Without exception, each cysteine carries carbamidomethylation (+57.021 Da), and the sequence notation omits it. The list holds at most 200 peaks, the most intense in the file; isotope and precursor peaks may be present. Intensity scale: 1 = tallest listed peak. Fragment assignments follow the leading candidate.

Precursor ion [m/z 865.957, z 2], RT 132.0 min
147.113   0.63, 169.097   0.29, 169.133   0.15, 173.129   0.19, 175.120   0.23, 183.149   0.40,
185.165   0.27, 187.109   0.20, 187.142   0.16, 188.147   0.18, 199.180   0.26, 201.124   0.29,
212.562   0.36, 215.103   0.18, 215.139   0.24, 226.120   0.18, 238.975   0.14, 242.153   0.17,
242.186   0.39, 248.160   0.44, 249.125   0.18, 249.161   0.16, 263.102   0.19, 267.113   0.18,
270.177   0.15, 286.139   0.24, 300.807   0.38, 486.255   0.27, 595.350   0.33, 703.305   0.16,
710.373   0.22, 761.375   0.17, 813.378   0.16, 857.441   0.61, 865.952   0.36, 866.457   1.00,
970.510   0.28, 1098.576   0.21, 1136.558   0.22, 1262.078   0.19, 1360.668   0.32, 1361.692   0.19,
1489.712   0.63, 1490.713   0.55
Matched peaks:
147.11,y1
173.13,int. SL-CO
187.14,int. LT-CO
201.12,int. SL
215.14,int. LT
242.19,b2
248.16,y2
249.16,y2 13C
263.10,int. N(+0.98)F
486.26,b4
595.35,y5
710.37,y6
761.38,b6
857.44,y7
865.95,prec^2+
970.51,y8
1098.58,y9
1136.56,b9
1360.67,y11
1489.71,y12
1490.71,y12 13C
Sequence: IKEN(+0.98)FQIFDFSLTK
Confidence: 99%
Modifications: deamidation on N4; Elemental formula: C82H123N17O24; Cleavages seen: 10 of 13; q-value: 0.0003; From protein: Aldo-keto reductase family 1 member D1 (Akr1d1, P31210); Residues: 280-293; Protein's organism: Rattus norvegicus; Neutral mass: 1729.899 Da

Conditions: The sample originates from Rattus norvegicus. Recorded for this sample: strain: Sprague-Dawley; material: liver; treatment: none (standard diet alone); dose: 0 mg/kg body weight; medium: standard diet; time: 12 weeks. The proteins underwent trypsin digestion. The peptide ions were fragmented by HCD; the mass spectrometer was Q Exactive.